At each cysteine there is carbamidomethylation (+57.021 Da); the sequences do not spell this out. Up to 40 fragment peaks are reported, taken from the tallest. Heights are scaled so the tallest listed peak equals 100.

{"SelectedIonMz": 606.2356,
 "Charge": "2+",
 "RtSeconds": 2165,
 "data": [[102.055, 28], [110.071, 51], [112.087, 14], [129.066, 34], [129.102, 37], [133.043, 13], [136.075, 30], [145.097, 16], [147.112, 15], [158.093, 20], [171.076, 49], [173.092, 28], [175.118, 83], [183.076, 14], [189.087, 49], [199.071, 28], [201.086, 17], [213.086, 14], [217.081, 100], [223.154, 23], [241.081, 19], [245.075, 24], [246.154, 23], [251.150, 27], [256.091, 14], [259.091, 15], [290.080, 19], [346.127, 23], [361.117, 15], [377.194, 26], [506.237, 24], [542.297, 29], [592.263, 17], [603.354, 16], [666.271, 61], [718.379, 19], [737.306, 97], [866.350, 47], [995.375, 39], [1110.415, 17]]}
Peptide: TDEEACEMAR, 0.99
Modified residues: only the fixed ones
Formula: C45H74N14O21S2
Monoisotopic mass: 1210.4594 Da
Precursor error: -2.3 ppm
Share of listed intensity explained: 68%
Bond coverage: 9 of 9
Precursor neutral mass: 1210.457 Da
Residues whose order the peaks leave open: none
Fragment annotation:
imm E 102.055
imm R-NH3 112.087
imm C(cam) 133.043
y1-NH3 158.093
internal EA-CO 173.092
y1 175.118
internal EA-H2O 183.076
a2 189.087
b2-H2O 199.071
internal EA 201.086
b2 217.081
internal EE-H2O 241.081
internal DE 245.075
y2 246.154
internal EE 259.091
internal CE 290.080
b3 346.127
internal EAC 361.117
y3 377.194
y4 506.237
y5 666.271
y6 737.306
y7 866.350
y8 995.375
y9 1110.415

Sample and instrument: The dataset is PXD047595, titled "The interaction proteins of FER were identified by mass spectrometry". This one is from Arabidopsis thaliana. Sample conditions: genotype: FER-GFP transgenic; treatment: FER-GFP pull-down. enzyme=trypsin. Spectra were recorded on Q Exactive Plus using HCD fragmentation.